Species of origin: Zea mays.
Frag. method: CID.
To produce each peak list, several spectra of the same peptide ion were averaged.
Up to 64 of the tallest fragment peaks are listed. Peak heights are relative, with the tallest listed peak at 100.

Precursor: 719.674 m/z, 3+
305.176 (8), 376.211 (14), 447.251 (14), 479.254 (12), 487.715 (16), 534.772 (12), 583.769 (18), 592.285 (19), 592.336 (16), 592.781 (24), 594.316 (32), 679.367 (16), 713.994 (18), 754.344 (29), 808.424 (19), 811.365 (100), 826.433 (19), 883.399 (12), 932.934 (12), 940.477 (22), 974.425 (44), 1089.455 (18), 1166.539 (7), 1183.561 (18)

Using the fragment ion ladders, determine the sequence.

Precursor (3+) at m/z 719.674: neutral mass 2156.000 Da.

The y ladder begins at 19.018 (water plus a proton) and is read from the C-terminus:
y? 305.176: +286.158 = an unread stretch
y? 376.211: +71.035 = A
y? 447.251: +71.040 = A
y? 594.316: +147.065 = F
y? 754.344: +160.028 = possibly C + G (order not shown)
y? 811.365: +57.021 = G
y? 974.425: +163.060 = Y
y? 1089.455: +115.030 = D
Difference between MH+ and the last y ion: 1067.55 = an unread stretch

The b ladder begins at 1.007 (a proton) and is read from the N-terminus:
b? 479.254: +478.247 = an unread stretch
b? 592.336: +113.082 = L/I
b? 679.367: +87.031 = S
b? 826.433: +147.066 = F
b? 940.477: +114.044 = N
b? 1183.561: +243.084 = possibly D + Q, or E + N, or G + W (order not shown)

From b 940.477, y 1089.455 and the neutral mass: 128.08 = Q

From these steps alone: [478.247]LSFNQDYG[160.028]FAA[286.158]. Any L could be I.

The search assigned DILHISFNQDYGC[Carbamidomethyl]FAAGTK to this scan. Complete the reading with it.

Gap 478.247 -> DILH (478.254)
Gap 160.028 -> C[Carbamidomethyl] (160.031)
Gap 286.158 -> GTK (286.164)
The whole peptide comes to 2156.000 Da, against 2156.000 measured.

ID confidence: 0.99
Matched peaks: 305.176 = y3 | 376.211 = y4 | 447.251 = y5 | 479.254 = b4 | 487.715 = y9++ | 534.772 = b9++ | 583.769 = b10-NH3++ | 592.285 = b10++ | 592.336 = b5 | 592.781 = b10++ M+1 | 594.316 = y6 | 679.367 = b6 | 713.994 = p-NH3+++ | 754.344 = y7 | 808.424 = b7-H2O | 811.365 = y8 | 826.433 = b7 | 940.477 = b8 | 974.425 = y9 | 1089.455 = y10 | 1166.539 = b10-NH3 | 1183.561 = b10